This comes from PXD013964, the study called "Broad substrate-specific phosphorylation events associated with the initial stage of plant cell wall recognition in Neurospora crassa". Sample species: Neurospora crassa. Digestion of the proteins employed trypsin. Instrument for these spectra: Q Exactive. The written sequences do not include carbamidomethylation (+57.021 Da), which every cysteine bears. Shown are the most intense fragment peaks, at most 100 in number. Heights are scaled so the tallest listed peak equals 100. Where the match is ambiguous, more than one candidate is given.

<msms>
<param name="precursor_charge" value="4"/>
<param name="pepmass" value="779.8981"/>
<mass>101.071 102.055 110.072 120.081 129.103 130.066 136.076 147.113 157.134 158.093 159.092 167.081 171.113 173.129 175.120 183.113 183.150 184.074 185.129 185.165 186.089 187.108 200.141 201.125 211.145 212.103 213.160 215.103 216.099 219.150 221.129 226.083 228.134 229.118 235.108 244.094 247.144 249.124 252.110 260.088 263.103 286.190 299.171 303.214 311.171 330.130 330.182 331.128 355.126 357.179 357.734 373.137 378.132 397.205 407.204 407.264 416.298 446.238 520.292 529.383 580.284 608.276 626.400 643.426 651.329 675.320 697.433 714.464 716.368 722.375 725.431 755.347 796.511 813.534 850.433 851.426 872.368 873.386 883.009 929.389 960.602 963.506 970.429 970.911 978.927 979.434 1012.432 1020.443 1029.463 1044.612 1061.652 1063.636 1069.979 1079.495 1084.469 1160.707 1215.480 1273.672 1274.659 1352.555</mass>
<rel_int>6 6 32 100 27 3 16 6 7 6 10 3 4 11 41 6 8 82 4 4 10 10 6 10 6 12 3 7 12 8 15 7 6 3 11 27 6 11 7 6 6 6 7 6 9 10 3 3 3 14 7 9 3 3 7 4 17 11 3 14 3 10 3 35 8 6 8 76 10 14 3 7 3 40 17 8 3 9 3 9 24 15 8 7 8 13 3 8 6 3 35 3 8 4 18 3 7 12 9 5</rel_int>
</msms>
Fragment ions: 175.120 (y1 +R); 303.214 (y2 +K); 416.298 (y3 +I); 529.383 (y4 +I); 643.426 (y5 +N); 714.464 (y6 +A); 357.734 (y6 2+); 813.534 (y7 +V); 407.264 (y7 2+); 960.602 (y8 +F); 1061.652 (y9 +T); 1160.707 (y10 +V); 883.009 (y15 2+); 244.094 (b2 +NE); 357.179 (b3 +L); 608.276 (b5 +NH); 755.347 (b6 +F); 1084.469 (b9 +DVD); 1352.555 (b11 +MH); 929.389 (b15 2+); 978.927 (b16 2+ +V); 158.093 (y1-NH3); 286.190 (y2-NH3); 200.141 (y3-NH3 2+); 626.400 (y5-NH3); 697.433 (y6-NH3); 796.511 (y7-NH3); 1044.612 (y9-NH3); 226.083 (b2-H2O); 970.429 (b16-NH3 2+); 1069.979 (b18-H2O 2+); 216.099 (a2); 580.284 (a5); 171.113 (internal-VA); 173.129 (internal-VT-CO); 183.113 (internal-VT-H2O); 186.089 (internal-AN); 187.108 (internal-DV-CO); 201.125 (internal-VT); 215.103 (internal-DV); 219.150 (internal-FV-CO); 221.129 (internal-TF-CO); 228.134 (internal-LN); 235.108 (internal-FD-CO); 247.144 (internal-FV); 249.124 (internal-TF); 252.110 (internal-NH); 263.103 (internal-FD); 299.171 (internal-ANI); 330.130 (internal-DVD); 378.132 (internal-FDD); 397.205 (internal-MHK); 102.055 (imm(E)); 110.072 (imm(H)); 120.081 (imm(F)); 979.434 (b16 2+ iso1)
Candidate: NELNHFDVDMHKFDDVVTFVANIIKR
Match confidence: 0.99
Modifications: none; Precursor error: +2.7 ppm; Matched intensity: 66%; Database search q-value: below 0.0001; Protein's organism: Neurospora crassa; Precursor neutral mass: 3115.563 Da; Stretches of unproven order: N1-E2, N4-H5, D7-D9, M10-H11, K12-D15